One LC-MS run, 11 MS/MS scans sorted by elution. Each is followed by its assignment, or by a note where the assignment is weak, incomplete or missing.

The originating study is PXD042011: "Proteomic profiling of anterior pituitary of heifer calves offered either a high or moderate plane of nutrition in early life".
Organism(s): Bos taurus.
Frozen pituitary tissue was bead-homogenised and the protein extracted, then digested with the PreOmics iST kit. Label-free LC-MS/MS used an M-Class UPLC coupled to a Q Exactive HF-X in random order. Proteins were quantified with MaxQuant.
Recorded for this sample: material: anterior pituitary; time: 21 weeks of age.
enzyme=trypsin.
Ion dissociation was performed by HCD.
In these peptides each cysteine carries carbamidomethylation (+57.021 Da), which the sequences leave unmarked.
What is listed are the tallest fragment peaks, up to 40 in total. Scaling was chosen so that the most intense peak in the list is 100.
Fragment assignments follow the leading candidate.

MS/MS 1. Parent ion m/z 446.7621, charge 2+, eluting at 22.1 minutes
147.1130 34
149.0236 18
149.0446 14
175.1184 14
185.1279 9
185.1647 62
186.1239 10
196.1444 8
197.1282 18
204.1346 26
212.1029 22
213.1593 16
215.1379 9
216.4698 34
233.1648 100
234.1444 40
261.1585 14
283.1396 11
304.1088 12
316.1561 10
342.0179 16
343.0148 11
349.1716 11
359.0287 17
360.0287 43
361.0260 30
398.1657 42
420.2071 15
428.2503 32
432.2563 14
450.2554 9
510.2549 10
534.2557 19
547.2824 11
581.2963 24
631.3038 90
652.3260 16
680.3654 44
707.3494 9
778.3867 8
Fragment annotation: y1 at 147.1130, y4 at 450.2554, y5 at 581.2963, y6 at 680.3654, b2 at 213.1593, a2 at 185.1647
ID: VIVMTTTK
Probability correct: 99%
Bonds covered: 4 of 7
Neutral mass: 891.510 Da
Probable co-eluting peptide: LFPNADSK, charge 2, m/z 446.23; its peaks: y2 at 234.1444, b2 at 261.1585, y3 at 349.1716, y4 at 420.2071, y5 at 534.2557, y6 at 631.3038

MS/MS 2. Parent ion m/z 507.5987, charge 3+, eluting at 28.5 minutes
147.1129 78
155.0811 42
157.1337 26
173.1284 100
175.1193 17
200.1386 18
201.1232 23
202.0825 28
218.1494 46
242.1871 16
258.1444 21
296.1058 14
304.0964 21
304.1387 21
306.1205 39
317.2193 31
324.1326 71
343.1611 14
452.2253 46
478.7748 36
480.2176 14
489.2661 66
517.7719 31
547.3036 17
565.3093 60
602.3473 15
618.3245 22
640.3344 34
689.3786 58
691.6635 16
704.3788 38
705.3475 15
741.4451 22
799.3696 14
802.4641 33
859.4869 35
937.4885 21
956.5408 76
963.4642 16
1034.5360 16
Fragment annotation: y1 at 175.1193, y9 at 937.4885, y10 at 1034.5360, y10^2 at 517.7719, b2 at 201.1232, b3 at 258.1444, a2 at 173.1284
ID: SLGAASPPLAEASGHR
Probability correct: 90%
Bonds covered: 5 of 15
Neutral mass: 1519.774 Da

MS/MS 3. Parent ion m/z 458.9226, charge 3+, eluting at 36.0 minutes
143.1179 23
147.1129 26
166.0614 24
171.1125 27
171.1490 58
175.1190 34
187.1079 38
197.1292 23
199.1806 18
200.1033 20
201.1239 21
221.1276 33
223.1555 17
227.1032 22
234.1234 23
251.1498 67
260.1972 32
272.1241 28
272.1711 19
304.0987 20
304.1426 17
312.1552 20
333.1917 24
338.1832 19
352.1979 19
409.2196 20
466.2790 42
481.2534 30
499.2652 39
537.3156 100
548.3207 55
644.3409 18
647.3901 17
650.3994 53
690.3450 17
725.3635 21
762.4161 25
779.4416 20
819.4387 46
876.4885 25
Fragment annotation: y1 at 147.1129, y3 at 466.2790, y4 at 537.3156, y5 at 650.3994, y6 at 779.4416, y7 at 876.4885, b2 at 251.1498, b3 at 352.1979, b4 at 499.2652, b6 at 725.3635, y6-NH3 at 762.4161, b4-H2O at 481.2534, a2 at 223.1555, int. PE at 227.1032
ID: LHTFPELAYRK
Probability correct: 99%
Bonds covered: 8 of 10
Neutral mass: 1373.746 Da
Probable co-eluting peptide: VGDVYIPR, charge 2, m/z 459.76; its peaks: y1 at 175.1190, b3 at 272.1241, y2 at 272.1711, y4 at 548.3207, y5 at 647.3901, y7 at 819.4387

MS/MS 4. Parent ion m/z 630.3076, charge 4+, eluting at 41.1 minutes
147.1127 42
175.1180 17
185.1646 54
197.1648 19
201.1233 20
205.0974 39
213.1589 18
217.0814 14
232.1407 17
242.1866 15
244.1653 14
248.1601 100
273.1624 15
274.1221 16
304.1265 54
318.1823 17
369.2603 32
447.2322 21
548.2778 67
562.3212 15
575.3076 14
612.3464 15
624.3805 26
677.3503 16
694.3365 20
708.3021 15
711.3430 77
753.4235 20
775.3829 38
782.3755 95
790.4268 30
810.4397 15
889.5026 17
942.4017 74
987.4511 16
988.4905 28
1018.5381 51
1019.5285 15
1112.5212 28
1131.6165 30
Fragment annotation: y1 at 147.1127, y2 at 248.1601, y5^2 at 304.1265, y6 at 708.3021, b2 at 213.1589, b3 at 369.2603, b6 at 624.3805, b7 at 753.4235, b8 at 810.4397, a2 at 185.1646
ID: IVRPGTEGTEEDARWLTDEDTK
Probability correct: 90%
Bonds covered: 9 of 21
Neutral mass: 2517.201 Da
Probable co-eluting peptide: KIEVLDSLQSK, charge 2, m/z 630.36; its peaks: b2 at 242.1866, y5 at 562.3212, y7 at 790.4268, y9 at 1018.5381, y10 at 1131.6165

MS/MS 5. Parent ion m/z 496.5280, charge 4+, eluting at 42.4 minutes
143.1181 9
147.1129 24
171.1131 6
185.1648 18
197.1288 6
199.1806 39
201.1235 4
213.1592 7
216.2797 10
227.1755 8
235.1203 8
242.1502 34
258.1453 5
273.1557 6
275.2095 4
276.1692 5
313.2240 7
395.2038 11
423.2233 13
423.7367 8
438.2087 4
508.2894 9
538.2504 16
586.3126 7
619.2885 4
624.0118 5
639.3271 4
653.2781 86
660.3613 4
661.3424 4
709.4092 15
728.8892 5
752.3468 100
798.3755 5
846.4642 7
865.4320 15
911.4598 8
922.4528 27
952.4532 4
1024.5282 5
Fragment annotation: y1 at 147.1129, y2 at 275.2095, y6 at 709.4092, y7 at 846.4642, y7^2 at 423.7367, y12^2 at 660.3613, y13^2 at 728.8892, y17^3 at 586.3126, y18^3 at 624.0118, b2 at 227.1755, b11 at 1024.5282, a2 at 199.1806, int. LGS at 258.1453
ID: ILGSGVHSSSVLHGMVFKK
Probability correct: 99%
Bonds covered: 9 of 18
Neutral mass: 1982.083 Da
Probable co-eluting peptide: AGLVDDFEK, charge 2, m/z 497.25; its peaks: b3 at 242.1502, y3 at 423.2233, y4 at 538.2504, y5 at 653.2781, y6 at 752.3468, y7 at 865.4320, y8 at 922.4528

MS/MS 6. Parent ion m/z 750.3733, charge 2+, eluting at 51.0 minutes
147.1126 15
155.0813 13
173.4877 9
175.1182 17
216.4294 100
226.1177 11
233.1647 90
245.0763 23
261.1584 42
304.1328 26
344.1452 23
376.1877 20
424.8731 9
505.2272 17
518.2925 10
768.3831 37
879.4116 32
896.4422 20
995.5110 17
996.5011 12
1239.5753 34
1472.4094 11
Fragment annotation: y1 at 147.1126, y5 at 518.2925, y7 at 768.3831, y8 at 896.4422, y9 at 995.5110, b2 at 261.1584, b3 at 376.1877, b4 at 505.2272, b11 at 1239.5753, y8-NH3 at 879.4116, a2 at 233.1647, int. DE at 245.0763, int. DEV at 344.1452
ID: FLDEVQSYSGINK
Probability correct: 99%
Bonds covered: 8 of 12
Neutral mass: 1498.732 Da

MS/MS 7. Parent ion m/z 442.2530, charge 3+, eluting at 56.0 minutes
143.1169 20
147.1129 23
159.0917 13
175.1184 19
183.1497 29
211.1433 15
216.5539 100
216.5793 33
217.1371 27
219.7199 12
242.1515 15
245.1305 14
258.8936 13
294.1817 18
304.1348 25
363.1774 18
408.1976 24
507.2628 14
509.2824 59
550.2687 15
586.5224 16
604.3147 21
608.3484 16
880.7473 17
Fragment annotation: y1 at 147.1129, y5 at 509.2824, y6 at 608.3484, b2 at 245.1305, b3 at 408.1976, b4 at 507.2628, b5 at 604.3147, a2 at 217.1371, int. PGHA at 363.1774
ID: MLYVPIVPGHAK
Probability correct: 99%
Bonds covered: 7 of 11
Neutral mass: 1323.737 Da

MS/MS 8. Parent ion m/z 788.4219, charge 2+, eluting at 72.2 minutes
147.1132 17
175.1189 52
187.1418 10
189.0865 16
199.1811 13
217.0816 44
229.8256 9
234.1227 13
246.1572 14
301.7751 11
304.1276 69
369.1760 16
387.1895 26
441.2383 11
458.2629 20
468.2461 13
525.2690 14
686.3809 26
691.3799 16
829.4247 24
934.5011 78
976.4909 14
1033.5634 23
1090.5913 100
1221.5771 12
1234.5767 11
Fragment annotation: y1 at 175.1189, y2 at 246.1572, y6 at 686.3809, y8 at 934.5011, y9 at 1033.5634, y10 at 1090.5913, b2 at 217.0816, b4 at 387.1895, b4-H2O at 369.1760, b5-H2O at 468.2461, b6-H2O at 525.2690, a2 at 189.0865, int. PTIE at 441.2383
ID: SELGVGVFTPTIEAR
Probability correct: 99%
Bonds covered: 8 of 14
Neutral mass: 1574.829 Da

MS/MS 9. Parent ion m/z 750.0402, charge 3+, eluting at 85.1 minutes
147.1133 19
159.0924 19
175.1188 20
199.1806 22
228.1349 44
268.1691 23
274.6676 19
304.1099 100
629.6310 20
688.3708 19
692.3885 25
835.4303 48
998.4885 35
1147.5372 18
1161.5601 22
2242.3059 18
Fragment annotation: y1 at 147.1133, y6 at 688.3708, y7 at 835.4303, y8 at 998.4885, y9 at 1161.5601, b2 at 228.1349
ID: LNLQQAGSFQYYFLQGNEK
Probability correct: 90%
Bonds covered: 6 of 18
Neutral mass: 2247.099 Da

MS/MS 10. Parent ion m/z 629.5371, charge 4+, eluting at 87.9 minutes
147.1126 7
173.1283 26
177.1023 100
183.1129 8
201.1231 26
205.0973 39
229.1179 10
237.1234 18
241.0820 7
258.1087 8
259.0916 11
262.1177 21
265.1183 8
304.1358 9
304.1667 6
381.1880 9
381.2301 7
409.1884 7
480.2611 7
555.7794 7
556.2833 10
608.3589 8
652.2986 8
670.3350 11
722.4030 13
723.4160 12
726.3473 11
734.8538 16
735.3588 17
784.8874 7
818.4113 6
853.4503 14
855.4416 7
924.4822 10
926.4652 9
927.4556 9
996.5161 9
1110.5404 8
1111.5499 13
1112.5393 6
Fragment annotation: y1 at 147.1126, y5 at 652.2986
ID: AVMVSHYIHDLSSEM[+15.9949]FNEFDK
Probability correct: 30%
Not ruled out: AVM[+15.9949]VSHYIHDLSSEMFNEFDK - 25%; something unlisted - 45%
Neutral mass: 2514.119 Da
Probable co-eluting peptide: GFGFVTYATVEEVDAAMNARPHK, charge 4, m/z 628.31; its peaks: b2 at 205.0973, b3 at 262.1177, b4 at 409.1884, y5 at 608.3589, y6 at 722.4030, y7 at 853.4503, y8 at 924.4822, y10 at 1110.5404

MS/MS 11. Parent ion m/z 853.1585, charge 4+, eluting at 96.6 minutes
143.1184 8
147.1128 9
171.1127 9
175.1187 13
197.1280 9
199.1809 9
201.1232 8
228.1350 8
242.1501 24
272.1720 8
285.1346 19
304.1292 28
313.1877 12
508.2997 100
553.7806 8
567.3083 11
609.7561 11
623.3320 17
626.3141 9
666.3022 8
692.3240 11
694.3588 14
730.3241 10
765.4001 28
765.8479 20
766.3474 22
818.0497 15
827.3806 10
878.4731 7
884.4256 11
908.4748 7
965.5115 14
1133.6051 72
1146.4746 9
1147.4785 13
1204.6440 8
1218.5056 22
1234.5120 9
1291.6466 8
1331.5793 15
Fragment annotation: y1 at 175.1187, y4 at 508.2997, y5 at 623.3320, y6 at 694.3588, y7 at 765.4001, y8 at 878.4731, y9 at 965.5115, y11 at 1133.6051, y11^2 at 567.3083, y12 at 1204.6440, y16^2 at 827.3806, b9 at 1147.4785, b10 at 1218.5056, b10^2 at 609.7561, b11 at 1331.5793, b11^2 at 666.3022, b12^2 at 730.3241, b13^2 at 765.8479, a2 at 201.1232, int. NL at 228.1350, int. LQ at 242.1501, int. ALQ at 313.1877, b13^2 isotope at 766.3474
ID: LDNLHSCFCALQALIDSCSAPASLAADPHVR
Probability correct: 99%
Bonds covered: 15 of 30
Neutral mass: 3408.605 Da